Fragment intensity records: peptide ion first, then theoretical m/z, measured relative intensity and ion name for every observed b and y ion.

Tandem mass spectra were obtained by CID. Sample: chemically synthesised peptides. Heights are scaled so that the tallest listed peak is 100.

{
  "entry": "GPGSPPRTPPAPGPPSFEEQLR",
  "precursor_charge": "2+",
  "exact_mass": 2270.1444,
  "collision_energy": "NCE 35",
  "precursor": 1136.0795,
  "peaks": [[416.26, 8, "y3"], [545.30, 16, "y4"], [628.82, 2, "y11^2"], [633.83, 1, "b14^2"], [649.34, 8, "b7"], [674.35, 2, "y5"], [750.39, 13, "b8"], [761.39, 8, "y14^2"], [821.42, 3, "y6"], [889.96, 4, "y16^2"], [908.45, 6, "y7"], [928.45, 2, "b19^2"], [938.49, 7, "y17^2"], [944.49, 2, "b10"], [987.02, 59, "y18^2"], [992.48, 1, "b20^2"], [1005.50, 3, "y8"], [1015.53, 19, "b11"], [1030.53, 51, "y19^2"], [1049.02, 3, "b21^2"], [1059.04, 100, "y20^2"], [1102.55, 12, "y9"], [1107.57, 6, "y21^2"], [1112.58, 11, "b12"], [1159.57, 3, "y10"], [1169.61, 10, "b13"], [1256.63, 27, "y11"], [1266.66, 2, "b14"], [1327.66, 7, "y12"], [1424.72, 6, "y13"], [1450.74, 1, "b16"], [1521.77, 56, "y14"], [1597.81, 2, "b17"], [1622.82, 12, "y15"], [1726.85, 11, "b18"], [1855.90, 9, "b19"], [1983.96, 1, "b20"]]
}

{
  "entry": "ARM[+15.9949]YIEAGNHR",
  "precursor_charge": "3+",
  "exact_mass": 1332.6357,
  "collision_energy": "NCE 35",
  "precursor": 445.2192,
  "peaks": [[175.12, 17, "y1"], [213.61, 6, "y3^2"], [228.15, 9, "b2"], [242.12, 11, "y4^2"], [269.63, 13, "b4^2"], [277.64, 60, "y5^2"], [312.18, 94, "y2"], [326.17, 11, "b5^2"], [342.16, 13, "y6^2"], [375.18, 8, "b3"], [390.69, 11, "b6^2"], [398.71, 13, "y7^2"], [426.22, 53, "y3"], [454.72, 6, "b8^2"], [480.24, 4, "y8^2"], [483.24, 64, "y4"], [538.24, 43, "b4"], [554.28, 100, "y5"], [580.27, 19, "b10^2"], [651.33, 23, "b5"], [683.32, 42, "y6"], [780.37, 23, "b6"], [851.41, 4, "b7"]]
}

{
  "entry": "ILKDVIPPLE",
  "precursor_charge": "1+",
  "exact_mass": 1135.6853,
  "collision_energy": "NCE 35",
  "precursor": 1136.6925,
  "peaks": [[358.20, 3, "y3"], [455.25, 100, "y4"], [470.30, 2, "b4"], [568.33, 5, "y5"], [569.37, 5, "b5"], [682.45, 38, "b6"], [779.50, 7, "b7"], [876.56, 1, "b8"], [910.52, 2, "y8"], [989.64, 19, "b9"]]
}

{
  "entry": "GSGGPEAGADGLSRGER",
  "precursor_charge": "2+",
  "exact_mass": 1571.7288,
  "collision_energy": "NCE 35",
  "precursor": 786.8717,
  "peaks": [[361.18, 5, "y3"], [485.20, 2, "b6"], [509.26, 3, "y10^2"], [517.28, 1, "y4"], [544.78, 28, "y11^2"], [556.24, 4, "b7"], [604.32, 2, "y5"], [609.30, 1, "y12^2"], [613.26, 2, "b8"], [657.82, 6, "y13^2"], [684.29, 3, "b9"], [686.33, 5, "y14^2"], [714.84, 11, "y15^2"], [758.36, 5, "y16^2"], [774.42, 100, "y7"], [799.32, 12, "b10"], [889.45, 1, "y8"], [1017.51, 2, "y10"], [1088.54, 2, "y11"], [1212.56, 3, "b14"], [1398.62, 10, "b16"]]
}

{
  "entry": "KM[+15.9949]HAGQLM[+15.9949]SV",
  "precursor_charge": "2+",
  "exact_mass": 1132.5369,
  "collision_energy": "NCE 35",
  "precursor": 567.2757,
  "peaks": [[205.12, 5, "y2"], [276.14, 5, "b2"], [352.15, 13, "y3"], [391.70, 8, "b7^2"], [413.20, 13, "b3"], [465.24, 100, "y4"], [484.23, 21, "b4"], [503.23, 18, "y9^2"], [508.74, 49, "b9^2"], [541.26, 5, "b5"], [650.32, 10, "y6"], [669.31, 18, "b6"], [721.35, 13, "y7"], [782.40, 23, "b7"], [858.41, 15, "y8"], [929.43, 8, "b8"], [1005.45, 5, "y9"]]
}

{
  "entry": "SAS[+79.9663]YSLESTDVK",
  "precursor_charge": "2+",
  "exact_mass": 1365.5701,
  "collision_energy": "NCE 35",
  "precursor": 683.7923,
  "peaks": [[246.18, 27, "y2"], [326.07, 9, "b3"], [361.21, 13, "y3"], [396.21, 5, "y7^2"], [439.73, 5, "y8^2"], [462.26, 18, "y4"], [489.14, 4, "b4"], [521.26, 4, "y9^2"], [549.29, 92, "y5"], [576.17, 13, "b5"], [604.76, 11, "y10^2"], [640.28, 18, "y11^2"], [678.33, 3, "y6"], [689.25, 2, "b6"], [791.41, 50, "y7"], [818.30, 7, "b7"], [878.45, 100, "y8"], [905.33, 3, "b8"], [1006.38, 4, "b9"], [1041.51, 30, "y9"], [1121.40, 15, "b10"], [1208.51, 23, "y10"], [1220.47, 9, "b11"]]
}

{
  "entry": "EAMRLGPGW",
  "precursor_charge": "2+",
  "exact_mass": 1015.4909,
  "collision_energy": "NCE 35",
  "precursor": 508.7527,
  "peaks": [[201.09, 3, "b2"], [205.10, 33, "y1"], [262.12, 5, "y2"], [301.16, 8, "b5^2"], [329.67, 8, "b6^2"], [332.13, 1, "b3"], [343.19, 4, "y6^2"], [359.17, 100, "y3"], [378.20, 2, "b7^2"], [406.71, 8, "b8^2"], [408.71, 5, "y7^2"], [416.19, 52, "y4"], [444.23, 4, "y8^2"], [488.23, 9, "b4"], [529.28, 30, "y5"], [601.31, 8, "b5"], [658.33, 16, "b6"], [685.38, 20, "y6"], [755.39, 2, "b7"], [812.41, 38, "b8"], [816.42, 8, "y7"]]
}

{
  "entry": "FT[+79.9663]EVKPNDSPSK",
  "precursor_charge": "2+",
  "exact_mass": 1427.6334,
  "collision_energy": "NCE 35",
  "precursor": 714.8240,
  "peaks": [[234.14, 2, "y2"], [329.09, 2, "b2"], [331.20, 10, "y3"], [418.23, 100, "y4"], [436.73, 1, "y8^2"], [458.13, 7, "b3"], [486.26, 8, "y9^2"], [533.26, 4, "y5"], [549.73, 1, "b9^2"], [550.78, 23, "y10^2"], [557.20, 22, "b4"], [598.26, 2, "b10^2"], [641.29, 2, "y11^2"], [641.77, 2, "b11^2"], [647.30, 2, "y6"], [685.30, 8, "b5"], [744.35, 63, "y7"], [872.45, 27, "y8"], [896.39, 1, "b7"], [971.52, 15, "y9"], [1011.42, 32, "b8"], [1098.45, 4, "b9"], [1100.56, 2, "y10"], [1282.54, 2, "b11"]]
}

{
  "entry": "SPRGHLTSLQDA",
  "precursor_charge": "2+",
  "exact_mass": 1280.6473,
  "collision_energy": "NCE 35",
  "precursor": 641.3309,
  "peaks": [[333.14, 8, "y3"], [341.19, 2, "b3"], [375.21, 1, "b7^2"], [398.21, 1, "b4"], [418.72, 4, "b8^2"], [446.22, 5, "y4"], [475.26, 14, "b9^2"], [533.26, 5, "y5"], [535.27, 10, "b5"], [539.29, 70, "b10^2"], [549.29, 1, "y10^2"], [596.81, 100, "b11^2"], [597.81, 4, "y11^2"], [634.30, 2, "y6"], [648.36, 15, "b6"], [747.39, 4, "y7"], [749.41, 16, "b7"], [836.44, 5, "b8"], [941.47, 2, "y9"], [949.52, 21, "b9"]]
}